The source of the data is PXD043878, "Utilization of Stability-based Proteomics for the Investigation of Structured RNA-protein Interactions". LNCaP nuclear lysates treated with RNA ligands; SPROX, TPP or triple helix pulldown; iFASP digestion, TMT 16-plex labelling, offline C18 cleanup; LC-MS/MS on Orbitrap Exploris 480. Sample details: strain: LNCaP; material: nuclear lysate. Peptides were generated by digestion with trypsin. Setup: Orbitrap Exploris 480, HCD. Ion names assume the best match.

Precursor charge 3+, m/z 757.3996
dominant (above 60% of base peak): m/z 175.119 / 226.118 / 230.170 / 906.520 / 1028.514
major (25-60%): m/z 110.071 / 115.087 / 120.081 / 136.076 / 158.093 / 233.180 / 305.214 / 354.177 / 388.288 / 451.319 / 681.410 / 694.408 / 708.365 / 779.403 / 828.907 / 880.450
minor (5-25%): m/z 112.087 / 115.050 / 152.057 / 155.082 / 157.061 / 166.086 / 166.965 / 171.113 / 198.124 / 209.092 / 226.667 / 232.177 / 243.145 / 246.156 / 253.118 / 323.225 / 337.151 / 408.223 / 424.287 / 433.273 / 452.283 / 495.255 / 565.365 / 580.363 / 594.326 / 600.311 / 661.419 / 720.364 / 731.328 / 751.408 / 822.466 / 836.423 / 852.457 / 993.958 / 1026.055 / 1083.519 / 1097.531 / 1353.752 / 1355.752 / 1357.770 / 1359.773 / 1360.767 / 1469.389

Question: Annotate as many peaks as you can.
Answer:
451.319	y1 +K(tmtpro)
580.363	y2 +E
681.410	y3 +T
906.520	y5 +PQ
408.223	b1 +(tmtpro)-C
495.255	b2 +S
594.326	b3 +V
708.365	b4 +N
779.403	b5 +A
880.450	b6 +T
751.408	a5
852.457	a6
354.177	internal-PQQ
305.214	tag ion

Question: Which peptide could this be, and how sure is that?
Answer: (tmtpro)-CSVNATPQQMPQTEK(tmtpro)
Confidence: confident

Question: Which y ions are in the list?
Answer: y1, y2, y3 and y5.

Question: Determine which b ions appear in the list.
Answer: b1, b2, b3, b4, b5 and b6.

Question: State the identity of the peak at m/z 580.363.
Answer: At m/z 580.363: y2, corresponding to the last 2 residues (EK), charge 1+.

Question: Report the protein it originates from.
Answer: Presequence protease, mitochondrial (PITRM1, Q5JRX3), residues 780 to 794.